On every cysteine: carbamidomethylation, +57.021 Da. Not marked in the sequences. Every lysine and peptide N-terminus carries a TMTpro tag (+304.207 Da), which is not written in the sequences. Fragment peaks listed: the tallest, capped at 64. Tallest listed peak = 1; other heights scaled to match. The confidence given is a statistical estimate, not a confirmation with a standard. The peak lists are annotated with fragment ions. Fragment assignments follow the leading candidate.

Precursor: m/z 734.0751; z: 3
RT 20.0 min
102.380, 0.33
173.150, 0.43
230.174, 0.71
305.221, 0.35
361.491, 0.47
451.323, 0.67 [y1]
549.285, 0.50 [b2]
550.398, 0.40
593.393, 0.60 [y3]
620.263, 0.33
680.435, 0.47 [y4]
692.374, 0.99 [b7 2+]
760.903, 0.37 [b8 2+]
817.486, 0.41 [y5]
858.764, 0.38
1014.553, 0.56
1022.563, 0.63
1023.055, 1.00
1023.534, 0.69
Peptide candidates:
* EDKEGTDHSAAK - fairly high, 90%
Mods: only the fixed ones | Theoretical neutral mass: 2199.1953 Da | Matched intensity: 39% | Bond coverage: 5 of 11 | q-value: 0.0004 | Neutral mass: 2199.203 Da | Stretches of unproven order: E1-D2, K3-D7

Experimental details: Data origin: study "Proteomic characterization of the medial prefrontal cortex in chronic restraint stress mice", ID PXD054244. Organism(s): Mus musculus. The sample: material: medial prefrontal cortex. Digestion of the proteins employed trypsin. Instrument | Orbitrap Fusion Lumos.